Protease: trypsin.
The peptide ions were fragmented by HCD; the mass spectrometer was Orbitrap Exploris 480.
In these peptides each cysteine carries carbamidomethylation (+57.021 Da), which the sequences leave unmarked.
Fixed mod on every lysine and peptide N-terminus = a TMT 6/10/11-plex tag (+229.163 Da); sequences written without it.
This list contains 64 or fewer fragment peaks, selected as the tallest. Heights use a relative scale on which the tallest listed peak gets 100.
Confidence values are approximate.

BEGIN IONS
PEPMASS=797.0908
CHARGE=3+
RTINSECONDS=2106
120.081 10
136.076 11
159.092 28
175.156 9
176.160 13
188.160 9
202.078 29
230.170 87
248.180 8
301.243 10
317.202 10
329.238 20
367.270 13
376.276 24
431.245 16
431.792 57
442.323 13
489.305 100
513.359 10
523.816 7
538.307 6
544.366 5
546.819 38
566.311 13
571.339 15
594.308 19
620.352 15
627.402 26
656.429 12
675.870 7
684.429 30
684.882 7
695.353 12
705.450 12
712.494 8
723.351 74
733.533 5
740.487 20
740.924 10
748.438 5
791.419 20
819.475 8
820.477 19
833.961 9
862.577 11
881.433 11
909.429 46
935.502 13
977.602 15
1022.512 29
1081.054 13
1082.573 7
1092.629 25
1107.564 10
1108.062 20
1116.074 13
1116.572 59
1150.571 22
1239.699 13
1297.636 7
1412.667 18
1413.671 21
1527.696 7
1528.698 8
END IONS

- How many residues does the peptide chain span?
  It contains 13 residues.

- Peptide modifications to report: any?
  Yes, modified as follows: deamidation on N9.

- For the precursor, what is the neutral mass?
  It comes to 2388.251 Da, via (m/z − 1.00728) × 3.

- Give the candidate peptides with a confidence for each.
  SNYEWLQFN[Deamidated]DEKK
Conf.: 0.99
Close rivals: -

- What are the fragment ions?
  120.08 F immonium | 136.08 Y immonium | 159.09 W immonium | 230.17 whole tag | 317.20 b1 | 367.27 y2^2 | 376.28 y1 | 431.25 b2 | 431.79 y3^2 | 489.31 y4^2 | 538.31 y5-17^2 | 546.82 y5^2 | 566.31 a3 | 594.31 b3 | 620.35 y6^2 | 675.87 y7-17^2 | 695.35 a4 | 723.35 b4 | 733.53 y2 | 740.92 y8^2 | 791.42 precursor-17^3 | 833.96 y9^2 | 862.58 y3 | 881.43 a5 | 909.43 b5 | 977.60 y4 | 1022.51 b6 | 1092.63 y5 | 1150.57 b7 | 1239.70 y6 | 1297.64 b8 | 1412.67 b9 | 1413.67 b9 isotope | 1527.70 b10 | 1528.70 b10 isotope

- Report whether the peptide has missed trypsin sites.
  1 altogether: after K12.

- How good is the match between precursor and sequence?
  Against the calculated m/z of 797.0929, the error is -2.7 ppm.

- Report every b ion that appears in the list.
  b1, b2, b3, b4, b5, b6, b7, b8, b9 and b10.

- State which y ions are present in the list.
  y1, y2, y3, y4, y5, y6, y8 and y9.